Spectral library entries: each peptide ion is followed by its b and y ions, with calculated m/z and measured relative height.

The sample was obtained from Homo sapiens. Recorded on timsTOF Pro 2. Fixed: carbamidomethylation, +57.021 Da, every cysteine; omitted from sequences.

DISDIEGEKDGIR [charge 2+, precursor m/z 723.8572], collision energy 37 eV
pico 229.118 intens. 11 (b2)
pico 288.203 intens. 57 (y2)
pico 345.224 intens. 97 (y3)
pico 431.177 intens. 52 (b4)
pico 460.251 intens. 54 (y4)
pico 544.261 intens. 34 (b5)
pico 588.346 intens. 53 (y5)
pico 717.389 intens. 11 (y6)
pico 774.410 intens. 100 (y7)
pico 903.453 intens. 68 (y8)
pico 1016.537 intens. 54 (y9)
pico 1102.490 intens. 92 (b10)
pico 1218.596 intens. 11 (y11)

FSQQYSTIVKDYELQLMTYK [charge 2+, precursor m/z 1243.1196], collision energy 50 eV
pico 310.176 intens. 55 (y2)
pico 542.264 intens. 51 (y4)
pico 654.288 intens. 100 (b5)
pico 955.452 intens. 30 (b8)
pico 1025.534 intens. 10 (y8)
pico 1054.520 intens. 46 (b9)
pico 1182.615 intens. 10 (b10)
pico 1303.624 intens. 30 (y10)
pico 1530.787 intens. 23 (y12)

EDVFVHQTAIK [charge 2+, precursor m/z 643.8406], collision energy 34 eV
pico 245.077 intens. 32 (b2)
pico 260.197 intens. 38 (y2)
pico 331.234 intens. 39 (y3)
pico 344.145 intens. 22 (b3)
pico 432.282 intens. 48 (y4)
pico 491.214 intens. 33 (b4)
pico 560.340 intens. 80 (y5)
pico 590.282 intens. 18 (b5)
pico 697.399 intens. 100 (y6)
pico 727.341 intens. 32 (b6)
pico 796.468 intens. 68 (y7)
pico 855.400 intens. 59 (b7)
pico 943.536 intens. 37 (y8)
pico 956.447 intens. 30 (b8)
pico 1027.484 intens. 34 (b9)
pico 1042.604 intens. 42 (y9)
pico 1140.568 intens. 36 (b10)
pico 1157.631 intens. 37 (y10)

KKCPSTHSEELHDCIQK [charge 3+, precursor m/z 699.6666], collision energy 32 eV
pico 592.772 intens. 82 (b10++)
pico 629.790 intens. 51 (y10++)
pico 840.886 intens. 17 (y14++)
pico 911.914 intens. 88 (b15++)
pico 913.456 intens. 100 (y7)
pico 920.901 intens. 57 (y15++)
pico 975.943 intens. 63 (b16++)

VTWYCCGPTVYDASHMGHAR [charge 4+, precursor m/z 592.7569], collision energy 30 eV
pico 246.156 intens. 23 (y2)
pico 354.672 intens. 49 (y6++)
pico 433.706 intens. 63 (y8++)
pico 440.236 intens. 42 (y4)
pico 491.220 intens. 100 (y9++)
pico 550.266 intens. 38 (b4)
pico 571.277 intens. 83 (y5)
pico 572.751 intens. 37 (y10++)
pico 622.285 intens. 47 (y11++)
pico 672.809 intens. 41 (y12++)
pico 708.336 intens. 36 (y6)
pico 710.297 intens. 29 (b5)
pico 721.336 intens. 7 (y13++)
pico 749.846 intens. 36 (y14++)
pico 795.368 intens. 26 (y7)
pico 829.862 intens. 47 (y15++)
pico 866.405 intens. 17 (y8)
pico 870.327 intens. 35 (b6)
pico 927.349 intens. 7 (b7)
pico 981.432 intens. 25 (y9)
pico 991.409 intens. 18 (y17++)
pico 1024.401 intens. 37 (b8)
pico 1144.495 intens. 15 (y10)
pico 1243.564 intens. 17 (y11)
pico 1441.664 intens. 14 (y13)

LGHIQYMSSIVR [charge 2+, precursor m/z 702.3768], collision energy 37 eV
pico 308.172 intens. 13 (b3)
pico 561.336 intens. 13 (y5)
pico 712.378 intens. 58 (b6)
pico 855.439 intens. 64 (y7)
pico 983.498 intens. 100 (y8)

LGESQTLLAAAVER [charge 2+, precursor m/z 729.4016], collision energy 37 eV
pico 387.187 intens. 79 (b4)
pico 474.267 intens. 32 (y4)
pico 515.246 intens. 53 (b5)
pico 545.304 intens. 92 (y5)
pico 616.341 intens. 100 (y6)
pico 729.378 intens. 98 (b7)
pico 729.425 intens. 86 (y7)
pico 842.509 intens. 58 (y8)
pico 943.557 intens. 62 (y9)
pico 1071.616 intens. 62 (y10)
pico 1158.648 intens. 15 (y11)